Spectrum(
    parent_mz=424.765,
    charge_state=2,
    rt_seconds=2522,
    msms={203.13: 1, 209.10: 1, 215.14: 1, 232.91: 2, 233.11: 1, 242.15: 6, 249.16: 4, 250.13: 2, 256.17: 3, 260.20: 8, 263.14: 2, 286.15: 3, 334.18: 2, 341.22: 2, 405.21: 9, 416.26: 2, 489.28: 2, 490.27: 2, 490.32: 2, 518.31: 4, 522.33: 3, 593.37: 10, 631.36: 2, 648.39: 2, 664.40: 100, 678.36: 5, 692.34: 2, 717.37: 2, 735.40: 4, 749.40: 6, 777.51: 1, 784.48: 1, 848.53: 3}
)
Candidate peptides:
- AIAAVYIK: strong, 95%
Elemental formula: C41H69N9O10; Calculated mass: 847.5167 Da; Explained intensity: 65%; Bonds covered: 4 of 7; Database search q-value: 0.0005
Peak identities:
| m/z | ion |
|---|---|
| 260.20 | y2 |
| 522.33 | y4 |
| 593.37 | y5 |
| 664.40 | y6 |
| 256.17 | b3 |
| 416.26 | parent-NH3++ |
| 848.53 | parent |
| 334.18 | int AVY |

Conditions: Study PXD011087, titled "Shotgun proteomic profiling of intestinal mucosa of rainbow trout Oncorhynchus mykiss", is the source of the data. Sample: Oncorhynchus mykiss. Sample details: material: posterior intestinal mucosa; treatment: mock exposure (sterile tryptic soya broth); time: 3 days post exposure; extract: FASP tryptic digest. The protein sample was treated with trypsin for digestion. Instrument of acquisition: TripleTOF 5600.